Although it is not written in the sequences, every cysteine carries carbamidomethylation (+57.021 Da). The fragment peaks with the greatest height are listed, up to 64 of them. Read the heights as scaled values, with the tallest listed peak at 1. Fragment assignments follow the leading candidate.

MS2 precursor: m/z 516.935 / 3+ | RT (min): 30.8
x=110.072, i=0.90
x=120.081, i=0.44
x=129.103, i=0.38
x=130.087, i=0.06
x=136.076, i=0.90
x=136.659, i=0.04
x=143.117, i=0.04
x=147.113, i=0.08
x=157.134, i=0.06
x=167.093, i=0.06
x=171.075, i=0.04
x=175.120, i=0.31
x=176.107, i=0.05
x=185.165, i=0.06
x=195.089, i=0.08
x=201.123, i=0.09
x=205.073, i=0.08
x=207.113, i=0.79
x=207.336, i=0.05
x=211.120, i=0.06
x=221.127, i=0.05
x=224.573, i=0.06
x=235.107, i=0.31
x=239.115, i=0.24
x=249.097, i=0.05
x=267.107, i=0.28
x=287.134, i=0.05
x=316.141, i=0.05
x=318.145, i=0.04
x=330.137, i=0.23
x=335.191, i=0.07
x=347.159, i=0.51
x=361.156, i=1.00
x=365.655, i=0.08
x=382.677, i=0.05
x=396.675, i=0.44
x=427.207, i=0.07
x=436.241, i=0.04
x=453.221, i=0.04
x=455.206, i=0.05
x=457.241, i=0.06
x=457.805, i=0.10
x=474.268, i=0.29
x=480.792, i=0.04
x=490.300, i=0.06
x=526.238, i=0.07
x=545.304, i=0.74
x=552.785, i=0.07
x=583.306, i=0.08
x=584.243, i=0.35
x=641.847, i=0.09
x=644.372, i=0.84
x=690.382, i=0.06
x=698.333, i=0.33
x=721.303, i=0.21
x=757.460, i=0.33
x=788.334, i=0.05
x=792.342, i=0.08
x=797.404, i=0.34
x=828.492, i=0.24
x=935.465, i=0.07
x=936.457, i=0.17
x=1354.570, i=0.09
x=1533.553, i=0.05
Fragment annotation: 175.120 [y1 +R]; 474.268 [y4 +GIE]; 545.304 [y5 +A]; 644.372 [y6 +V]; 757.460 [y7 +I]; 828.492 [y8 +A]; 641.847 [y12++]; 267.107 [b2 +[Formyl]-TH]; 584.243 [b5 +PYG]; 721.303 [b6 +H]; 361.156 [b6++]; 792.342 [b7 +A]; 396.675 [b7++]; 453.221 [b8++ +I]; 287.134 [y2-NH3]; 457.241 [y4-NH3]; 249.097 [b2-H2O]; 239.115 [a2]; 167.093 [int(GH-CO)]; 195.089 [int(GH)]; 318.145 [int(PYG)]; 455.206 [int(HPYG)]; 526.238 [int(PYGHA)]; 110.072 [immonium H]; 136.076 [immonium Y]
Candidates:
#1 [Formyl]-THPYGHAIVAGIER, 0.80
#2 T[Formyl]HPYGHAIVAGIER, 0.05
The site of the modification is ambiguous.
Organism: Sordaria macrospora

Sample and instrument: Source organism: Sordaria macrospora. Sample details: genotype: wild type; medium: SWG medium. The protease used was trypsin. Note that the data were acquired on Q Exactive HF with HCD fragmentation.